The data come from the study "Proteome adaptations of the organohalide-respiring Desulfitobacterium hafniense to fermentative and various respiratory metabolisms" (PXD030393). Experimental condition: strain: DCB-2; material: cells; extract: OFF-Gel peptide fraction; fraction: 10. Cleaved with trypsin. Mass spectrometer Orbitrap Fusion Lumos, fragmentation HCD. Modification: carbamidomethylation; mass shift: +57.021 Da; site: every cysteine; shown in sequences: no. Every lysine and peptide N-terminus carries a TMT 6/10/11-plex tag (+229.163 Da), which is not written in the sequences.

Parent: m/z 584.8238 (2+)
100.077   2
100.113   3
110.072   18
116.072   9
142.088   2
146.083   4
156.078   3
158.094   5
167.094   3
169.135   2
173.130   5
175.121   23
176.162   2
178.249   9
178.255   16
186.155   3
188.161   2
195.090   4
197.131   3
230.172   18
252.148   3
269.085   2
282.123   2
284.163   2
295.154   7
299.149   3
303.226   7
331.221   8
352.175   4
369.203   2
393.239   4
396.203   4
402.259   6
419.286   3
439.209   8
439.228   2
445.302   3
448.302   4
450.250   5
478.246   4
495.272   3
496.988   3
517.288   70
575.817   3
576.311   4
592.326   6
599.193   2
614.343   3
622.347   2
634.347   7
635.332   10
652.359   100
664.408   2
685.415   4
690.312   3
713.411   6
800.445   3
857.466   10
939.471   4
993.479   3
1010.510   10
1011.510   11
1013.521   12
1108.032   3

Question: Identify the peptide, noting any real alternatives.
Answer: TADPVSGHR 0.99

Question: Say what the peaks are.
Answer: 110.072 [immonium H], 158.094 [y1-NH3], 167.094 [int GH-CO], 169.135 [int PV-CO], 175.121 [y1], 195.090 [int GH], 197.131 [int PV], 230.172 [intact tag], 282.123 [int SGH], 284.163 [int PVS], 295.154 [y2-NH3], 303.226 [a1], 331.221 [b1], 352.175 [y3-NH3], 369.203 [y3], 402.259 [b2], 439.209 [y4-NH3], 478.246 [int PVSGH], 517.288 [b3], 575.817 [parent-H2O++], 576.311 [parent-NH3++], 614.343 [b4], 634.347 [y6-H2O], 635.332 [y6-NH3], 652.359 [y6], 685.415 [a5], 713.411 [b5], 800.445 [b6], 857.466 [b7]

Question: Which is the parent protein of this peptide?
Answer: Pyruvate phosphate dikinase PEP/pyruvate-binding (Dhaf_1117, B8FZV3), residues 192 to 200.